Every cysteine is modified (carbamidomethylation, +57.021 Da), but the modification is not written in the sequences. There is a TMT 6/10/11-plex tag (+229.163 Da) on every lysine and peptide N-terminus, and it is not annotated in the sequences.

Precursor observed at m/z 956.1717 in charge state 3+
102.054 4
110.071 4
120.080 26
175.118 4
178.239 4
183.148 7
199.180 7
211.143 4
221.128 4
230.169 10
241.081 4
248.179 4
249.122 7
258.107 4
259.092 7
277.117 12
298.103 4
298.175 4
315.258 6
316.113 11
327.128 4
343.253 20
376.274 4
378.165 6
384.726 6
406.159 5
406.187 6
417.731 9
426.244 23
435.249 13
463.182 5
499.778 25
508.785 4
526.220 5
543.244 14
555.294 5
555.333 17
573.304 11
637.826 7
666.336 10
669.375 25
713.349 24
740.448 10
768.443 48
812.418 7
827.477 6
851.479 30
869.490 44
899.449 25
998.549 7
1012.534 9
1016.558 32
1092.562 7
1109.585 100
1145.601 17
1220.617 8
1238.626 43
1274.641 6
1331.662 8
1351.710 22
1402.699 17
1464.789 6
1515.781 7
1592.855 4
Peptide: LPDNVTFEEGALIEPLSVGIHACR - 0.99
Mods: only the fixed ones; Elemental formula: C124[13C]4H205N32[15N]O39S; Precursor error: +1.2 ppm
Peaks accounted for:
imm. E	102.054
imm. H	110.071
imm. F	120.080
y1	175.118
internal-PL-CO	183.148
internal-PL	211.143
internal-TF-CO	221.128
intact tag	230.169
internal-EE-H2O	241.081
internal-TF	249.122
internal-EGA	258.107
internal-EE	259.092
internal-FE	277.117
internal-EEG-H2O	298.103
internal-PLS	298.175
a1	315.258
internal-EEG	316.113
internal-PDN	327.128
b1	343.253
internal-TFE	378.165
internal-FEE	406.159
y3	406.187
internal-FEEG	463.182
y4-NH3	526.220
y4	543.244
y10++	555.294
b3	555.333
b4	669.375
y6	713.349
a5	740.448
b5	768.443
y7	812.418
b6-H2O	851.479
b6	869.490
y8	899.449
b7-H2O	998.549
y9	1012.534
b7	1016.558
y10-NH3	1092.562
y10	1109.585
b8	1145.601
y11-H2O	1220.617
y11	1238.626
b9	1274.641
b10	1331.662
y12	1351.710
b11	1402.699
y13	1464.789
b12	1515.781
y15	1592.855

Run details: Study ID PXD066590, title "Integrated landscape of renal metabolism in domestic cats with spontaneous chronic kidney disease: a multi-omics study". Material from Felis catus was analysed. Protease: trypsin. Instrument | Orbitrap Fusion Lumos.